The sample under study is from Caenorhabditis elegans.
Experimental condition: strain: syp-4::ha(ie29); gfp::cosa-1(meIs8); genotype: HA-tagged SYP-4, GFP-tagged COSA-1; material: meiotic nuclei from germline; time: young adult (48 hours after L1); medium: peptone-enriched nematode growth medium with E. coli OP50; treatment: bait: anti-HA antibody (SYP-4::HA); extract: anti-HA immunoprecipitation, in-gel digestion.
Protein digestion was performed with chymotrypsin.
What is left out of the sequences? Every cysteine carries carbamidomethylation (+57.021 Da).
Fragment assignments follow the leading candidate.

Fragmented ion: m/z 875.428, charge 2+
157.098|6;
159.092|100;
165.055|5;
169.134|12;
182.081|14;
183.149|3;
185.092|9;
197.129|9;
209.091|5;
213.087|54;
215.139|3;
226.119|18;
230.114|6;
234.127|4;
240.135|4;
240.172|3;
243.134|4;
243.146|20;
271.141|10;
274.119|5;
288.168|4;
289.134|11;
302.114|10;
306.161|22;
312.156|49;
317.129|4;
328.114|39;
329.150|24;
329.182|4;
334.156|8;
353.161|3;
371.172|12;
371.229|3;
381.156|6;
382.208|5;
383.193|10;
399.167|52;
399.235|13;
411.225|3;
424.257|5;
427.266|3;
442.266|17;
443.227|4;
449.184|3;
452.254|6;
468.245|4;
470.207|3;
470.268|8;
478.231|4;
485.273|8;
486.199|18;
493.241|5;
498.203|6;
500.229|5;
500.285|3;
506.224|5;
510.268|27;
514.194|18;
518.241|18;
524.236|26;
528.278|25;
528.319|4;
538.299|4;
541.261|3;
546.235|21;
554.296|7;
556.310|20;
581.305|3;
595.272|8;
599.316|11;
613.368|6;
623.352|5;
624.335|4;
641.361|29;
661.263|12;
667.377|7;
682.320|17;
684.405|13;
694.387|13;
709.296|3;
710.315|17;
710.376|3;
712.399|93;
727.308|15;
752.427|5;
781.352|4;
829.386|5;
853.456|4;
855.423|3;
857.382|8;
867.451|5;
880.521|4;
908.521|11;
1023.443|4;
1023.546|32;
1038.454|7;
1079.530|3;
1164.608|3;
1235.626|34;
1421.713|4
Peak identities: y1 at 182.081 | y2 at 329.150 | y5 at 727.308 | y8 at 1038.454 | b2 at 157.098 | b3 at 271.141 | b4 at 399.235 | b5 at 528.278 | b6 at 641.361 | b7 at 712.399 | b9 at 908.521 | b10 at 1023.546 | b12 at 1235.626 | b13 at 1421.713 | y5-18 at 709.296 | b4-17 at 382.208 | b5-18 at 510.268 | b6-18 at 623.352 | b6-17 at 624.335 | b7-18 at 694.387 | a3 at 243.146 | a5 at 500.285 | a6 at 613.368 | a7 at 684.405 | a9 at 880.521 | internal PVD at 312.156 | internal DPD at 328.114 | internal KEL at 371.229 | internal APVD at 383.193 | internal PDW at 399.167 | internal ELAP at 411.225 | internal KELA at 442.266 | internal DWF at 449.184 | internal NKEL at 485.273 | internal DPDW at 514.194 | internal PVDPD at 524.236 | internal PDWF at 546.235 | internal PVDPDW at 710.315 | imm(W) at 159.092
Peptide matches:
  GVNKELAPVDPDWFY - near certain
PTMs: none
Backbone bonds with an ion: 11 of 14
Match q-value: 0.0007
Species: Caenorhabditis elegans
Precursor neutral mass: 1748.841 Da